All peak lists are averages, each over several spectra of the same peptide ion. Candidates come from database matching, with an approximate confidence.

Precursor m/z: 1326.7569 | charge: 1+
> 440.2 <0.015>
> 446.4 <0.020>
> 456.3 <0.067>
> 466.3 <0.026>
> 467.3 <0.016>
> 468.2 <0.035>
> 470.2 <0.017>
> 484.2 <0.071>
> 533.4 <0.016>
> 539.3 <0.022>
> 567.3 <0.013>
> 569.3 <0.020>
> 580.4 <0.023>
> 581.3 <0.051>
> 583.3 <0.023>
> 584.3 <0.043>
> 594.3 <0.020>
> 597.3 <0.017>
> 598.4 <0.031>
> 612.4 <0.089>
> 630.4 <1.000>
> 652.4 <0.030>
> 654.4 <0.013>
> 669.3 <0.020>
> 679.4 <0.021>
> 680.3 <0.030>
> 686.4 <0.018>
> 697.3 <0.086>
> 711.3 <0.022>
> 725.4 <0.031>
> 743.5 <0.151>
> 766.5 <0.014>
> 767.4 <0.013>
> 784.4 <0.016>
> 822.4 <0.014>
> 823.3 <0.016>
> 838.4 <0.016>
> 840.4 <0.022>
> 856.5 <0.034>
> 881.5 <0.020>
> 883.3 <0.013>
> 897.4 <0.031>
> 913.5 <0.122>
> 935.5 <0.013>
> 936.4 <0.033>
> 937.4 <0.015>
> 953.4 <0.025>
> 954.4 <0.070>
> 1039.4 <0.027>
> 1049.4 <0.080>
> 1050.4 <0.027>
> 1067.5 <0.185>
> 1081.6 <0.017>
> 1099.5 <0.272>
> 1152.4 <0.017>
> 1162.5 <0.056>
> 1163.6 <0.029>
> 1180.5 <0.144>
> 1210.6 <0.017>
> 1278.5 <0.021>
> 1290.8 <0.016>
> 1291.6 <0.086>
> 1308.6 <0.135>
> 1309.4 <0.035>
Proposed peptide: VQWGIIPSWIK
Reliability: 0.99
Theoretical neutral mass: 1325.7496 Da
Explained intensity: 59%
Bond coverage: 6 of 10
Stretches of unproven order: V1-Q2, G4-I5, P7-W9
Matched peaks: y5 at 630.4, y9 at 1099.5, b9 at 1067.5, y6 at 743.5, b10 at 1180.5, precursor-18 at 1308.6, y8 at 913.5, y5-18 at 612.4, b6 at 697.3

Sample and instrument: The sample was obtained from Gallus gallus. Fragmentation technique: CID. Fragment tolerance: 0.5 m/z.